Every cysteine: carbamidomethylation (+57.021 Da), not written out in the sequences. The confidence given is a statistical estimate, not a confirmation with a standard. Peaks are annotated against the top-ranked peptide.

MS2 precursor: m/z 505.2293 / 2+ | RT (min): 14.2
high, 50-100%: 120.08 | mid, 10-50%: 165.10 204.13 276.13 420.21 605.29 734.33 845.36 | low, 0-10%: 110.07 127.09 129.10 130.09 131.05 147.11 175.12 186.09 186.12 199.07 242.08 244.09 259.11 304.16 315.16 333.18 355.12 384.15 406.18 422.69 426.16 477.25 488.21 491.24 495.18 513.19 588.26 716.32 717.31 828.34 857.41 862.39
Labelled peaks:
immonium F	120.08
y1-H2O	129.10
y1-NH3	130.09
y1	147.11
y2-H2O	186.12
y2	204.13
EN internal	244.09
b2-NH3	259.11
b2	276.13
y3-H2O	315.16
y3	333.18
y4	420.21
y8-H2O^2	422.69
y5	491.24
y6-NH3	588.26
y6	605.29
y7-H2O	716.32
y7-NH3	717.31
y7	734.33
y8-NH3	845.36
y8	862.39
Peptide: FQENASEGK (99%)
Modified residues: none
Monoisotopic mass: 1008.4512 Da
Species: Homo sapiens
Observed mass: 1008.444 Da
Residues the ladder does not order: none

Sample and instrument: The sample under study is from Homo sapiens. Recorded for this sample: strain: A549; material: cell lysate immunoprecipitate; extract: anti-FLAG immunoprecipitation. Digestion of the proteins employed trypsin. Measured on Orbitrap Exploris 480 (HCD).